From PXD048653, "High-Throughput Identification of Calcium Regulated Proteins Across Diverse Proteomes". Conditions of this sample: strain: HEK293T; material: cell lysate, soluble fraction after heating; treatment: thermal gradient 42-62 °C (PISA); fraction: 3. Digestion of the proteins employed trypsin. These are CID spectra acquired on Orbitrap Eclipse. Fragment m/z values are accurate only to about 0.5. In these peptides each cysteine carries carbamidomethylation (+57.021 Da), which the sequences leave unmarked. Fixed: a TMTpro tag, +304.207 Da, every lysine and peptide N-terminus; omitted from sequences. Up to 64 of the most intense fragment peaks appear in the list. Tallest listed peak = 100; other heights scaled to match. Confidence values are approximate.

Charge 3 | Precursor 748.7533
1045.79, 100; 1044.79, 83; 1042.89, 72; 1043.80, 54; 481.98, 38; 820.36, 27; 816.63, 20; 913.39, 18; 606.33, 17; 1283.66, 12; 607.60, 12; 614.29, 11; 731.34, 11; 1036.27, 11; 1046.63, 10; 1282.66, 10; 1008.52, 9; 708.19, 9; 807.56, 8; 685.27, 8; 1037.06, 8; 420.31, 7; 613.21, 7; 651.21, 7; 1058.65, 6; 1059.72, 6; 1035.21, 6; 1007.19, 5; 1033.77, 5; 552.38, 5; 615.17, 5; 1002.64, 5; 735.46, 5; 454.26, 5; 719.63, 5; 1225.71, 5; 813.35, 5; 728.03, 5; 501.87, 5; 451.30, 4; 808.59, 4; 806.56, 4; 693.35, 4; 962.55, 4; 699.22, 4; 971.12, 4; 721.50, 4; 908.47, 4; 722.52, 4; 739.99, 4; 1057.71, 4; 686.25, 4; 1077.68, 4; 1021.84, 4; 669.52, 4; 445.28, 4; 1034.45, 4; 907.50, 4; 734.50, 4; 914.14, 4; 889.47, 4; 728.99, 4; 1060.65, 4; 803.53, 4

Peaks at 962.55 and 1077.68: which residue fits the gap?
The gap equals 115.13 and corresponds to aspartate (D), which has a residue mass of 115.03.

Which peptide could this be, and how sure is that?
DADSITLFDVQQKR (near certain)

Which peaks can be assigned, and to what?
607.60 = y2 | 735.46 = y3 | 962.55 = y5 | 481.98 = y5(2+) | 1077.68 = y6 | 669.52 = y8(2+) | 820.36 = y11(2+) | 913.39 = y13(2+) | 420.31 = b1 | 606.33 = b3 | 693.35 = b4 | 806.56 = b5 | 907.50 = b6 | 1282.66 = b9 | 889.47 = b6-18

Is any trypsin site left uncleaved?
Missed cleavage count: 1; located after K13.

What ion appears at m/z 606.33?
What appears at m/z 606.33 is b3, namely the first 3 residues (DAD), charge 1+.

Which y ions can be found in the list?
y2, y3, y5, y6, y8, y11 and y13.